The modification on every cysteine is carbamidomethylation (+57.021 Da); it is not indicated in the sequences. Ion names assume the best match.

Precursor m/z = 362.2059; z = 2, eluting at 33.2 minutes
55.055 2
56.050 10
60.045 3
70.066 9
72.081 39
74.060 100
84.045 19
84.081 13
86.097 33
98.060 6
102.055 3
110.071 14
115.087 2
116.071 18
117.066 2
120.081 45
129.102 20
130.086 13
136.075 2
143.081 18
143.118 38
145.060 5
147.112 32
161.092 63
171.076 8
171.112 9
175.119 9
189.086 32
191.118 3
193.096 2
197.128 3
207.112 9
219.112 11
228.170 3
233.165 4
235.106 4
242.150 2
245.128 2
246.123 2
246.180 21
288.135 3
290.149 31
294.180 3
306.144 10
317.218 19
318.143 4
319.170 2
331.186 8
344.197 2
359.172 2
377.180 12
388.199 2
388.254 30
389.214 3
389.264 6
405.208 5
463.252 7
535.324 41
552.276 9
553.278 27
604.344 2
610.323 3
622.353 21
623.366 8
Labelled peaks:
y1+ 147.112
y2+ 246.180
y3+ 317.218
y4+ 388.254
y5+ 535.324
y6+ 622.353
b2+ 189.086
y1-H2O+ 129.102
y1-NH3+ 130.086
y2-H2O+ 228.170
y6-H2O+ 604.344
b2-H2O+ 171.076
b3-H2O+ 318.143
a1+ 74.060
a2+ 161.092
AA-CO internal 115.087
AA internal 143.081
AV-CO internal 143.118
AV internal 171.112
FA-CO internal 191.118
SF-CO internal 207.112
FA internal 219.112
SF internal 235.106
AAV internal 242.150
SFA-H2O internal 288.135
FAA internal 290.149
SFA internal 306.144
SFAA internal 377.180
FAAV internal 389.214
Imm-S 60.045
Imm-V 72.081
Imm-K-NH3 84.081
Imm-F 120.081
Proposed sequence: TSFAAVK (99%)
Modifications: none
Chemical formula: C33H54N8O10
Intensity explained: 74%
Bond coverage: 6 of 6
Source protein: Uncharacterized protein (RAM_00165, A0A9R0NQ29)
Location: 43-49
Protein's organism: Amycolatopsis mediterranei
Measured neutral mass: 722.397 Da

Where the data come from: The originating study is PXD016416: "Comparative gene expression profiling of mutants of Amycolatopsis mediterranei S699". Derived from Amycolatopsis mediterranei S699. Conditions of this sample: material: cells. The proteins were cleaved with trypsin. The data come from Q Exactive.